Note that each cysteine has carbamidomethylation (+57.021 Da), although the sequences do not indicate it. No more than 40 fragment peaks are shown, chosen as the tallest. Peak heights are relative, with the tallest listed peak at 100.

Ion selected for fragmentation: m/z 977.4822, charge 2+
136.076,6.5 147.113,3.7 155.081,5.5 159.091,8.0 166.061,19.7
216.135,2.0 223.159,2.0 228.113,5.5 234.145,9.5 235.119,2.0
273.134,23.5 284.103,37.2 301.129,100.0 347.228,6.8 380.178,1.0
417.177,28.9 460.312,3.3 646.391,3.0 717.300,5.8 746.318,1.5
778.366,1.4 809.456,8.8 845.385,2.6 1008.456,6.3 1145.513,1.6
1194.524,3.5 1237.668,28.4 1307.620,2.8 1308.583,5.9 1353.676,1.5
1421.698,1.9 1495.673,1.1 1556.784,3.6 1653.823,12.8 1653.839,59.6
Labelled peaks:
y1 147.113
y2 234.145
y3 347.228
y4 460.312
y5 646.391
y6 809.456
y10 1237.668
y13 1556.784
y14 1653.839
b2 301.129
b6 717.300
b10 1145.513
b11 1308.583
y2-18 216.135
b3-18 380.178
a2 273.134
internal-PG 155.081
internal-HP 235.119
internal-PGFD 417.177
immonium Y 136.076
immonium W 159.091
Possible identities:
1) YHPGFDPTMVYWLLSK, probability 0.99
Modified residues: none | Calculated monoisotopic mass: 1952.9495 Da | Matched intensity: 76% | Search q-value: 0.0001 | Protein: Glutamyl-tRNA(Gln) amidotransferase subunit D (gatD, A0A060HJ55) | Protein positions: 324-339 | Order taken from the database: Y1-H2, G4-D6, P7-V10

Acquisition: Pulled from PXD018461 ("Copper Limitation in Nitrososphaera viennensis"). The origin of the sample is Nitrososphaera viennensis EN76. The study examines how the soil ammonia-oxidizing archaeon Nitrososphaera viennensis responds to copper limitation induced by the chelator TETA. Transcriptomics compared copper-limited and copper-replete cultures. Proteomics covered only two copper-limited cultures harvested on day 13, with no control proteomes. The sample: strain: EN76; material: cells; treatment: copper limitation (TETA chelator); time: 13 days; extract: TRIzol protein extract. Peptides were generated by digestion with trypsin. Run on Q Exactive Plus. Multiply charged fragments may be listed at their singly charged m/z, since the data were charge-deconvoluted.